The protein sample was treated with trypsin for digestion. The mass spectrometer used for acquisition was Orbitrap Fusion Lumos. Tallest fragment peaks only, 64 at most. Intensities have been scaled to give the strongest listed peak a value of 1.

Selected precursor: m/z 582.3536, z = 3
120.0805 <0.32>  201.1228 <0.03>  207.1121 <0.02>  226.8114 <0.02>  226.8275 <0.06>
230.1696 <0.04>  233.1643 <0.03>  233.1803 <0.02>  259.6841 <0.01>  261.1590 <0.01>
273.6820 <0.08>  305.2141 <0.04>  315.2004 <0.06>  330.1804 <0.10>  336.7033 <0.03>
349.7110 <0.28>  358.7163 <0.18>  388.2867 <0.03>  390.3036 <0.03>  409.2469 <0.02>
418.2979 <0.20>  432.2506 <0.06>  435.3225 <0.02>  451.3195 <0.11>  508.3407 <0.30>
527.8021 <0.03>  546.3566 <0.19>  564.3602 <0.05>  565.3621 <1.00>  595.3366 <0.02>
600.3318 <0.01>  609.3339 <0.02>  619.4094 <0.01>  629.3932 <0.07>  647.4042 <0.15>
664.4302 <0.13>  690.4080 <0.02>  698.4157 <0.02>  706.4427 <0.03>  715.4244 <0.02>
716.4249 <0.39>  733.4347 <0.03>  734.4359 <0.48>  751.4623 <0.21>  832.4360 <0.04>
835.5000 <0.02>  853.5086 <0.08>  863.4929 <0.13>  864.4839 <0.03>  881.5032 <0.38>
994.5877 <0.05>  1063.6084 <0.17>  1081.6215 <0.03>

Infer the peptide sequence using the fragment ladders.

The precursor appears at m/z 582.3536 with charge 3+; its neutral mass is 1744.039 Da.

Reading the y ions from the C-terminus, with water plus a proton (19.018) as the start:
y1 451.3195: +432.3017 = K(+304.21)
y2 508.3407: +57.0212 = G
y3 565.3621: +57.0214 = G
y4 664.4302: +99.0681 = V
y5 751.4623: +87.0321 = S
Gap between the last y ion and the whole peptide (MH+): 993.58 = a gap, not read here

b ions: N-terminus first, starting mass one proton (1.007):
b1 418.2979: +417.2906 = L/I with the terminal +304.21
b2 546.3566: +128.0587 = Q
b3 647.4042: +101.0476 = T
b4 734.4359: +87.0317 = S
b5 881.5032: +147.0673 = F
b6 994.5877: +113.0845 = L/I
b7 1081.6215: +87.0338 = S

Assigned peptide [+304.2071]-IQTSFISVGGK[+304.2071], theoretical mass 1744.038 Da. The masses do not tell L from I, so that choice is not read from the ladders.

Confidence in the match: confident, 99%
Labelled peaks: imm. F at 120.0805, int. IS at 201.1228, int. FI-CO at 233.1643, int. FI at 261.1590, intact tag at 305.2141, a1 at 390.3036, b1 at 418.2979, y1 at 451.3195, y2 at 508.3407, b2 at 546.3566, y3 at 565.3621, a3 at 619.4094, b3-H2O at 629.3932, b3 at 647.4042, y4 at 664.4302, a4 at 706.4427, b4-H2O at 716.4249, b4 at 734.4359, y5 at 751.4623, a5 at 853.5086, b5-H2O at 863.4929, b5-NH3 at 864.4839, b5 at 881.5032, b6 at 994.5877, b7-H2O at 1063.6084, b7 at 1081.6215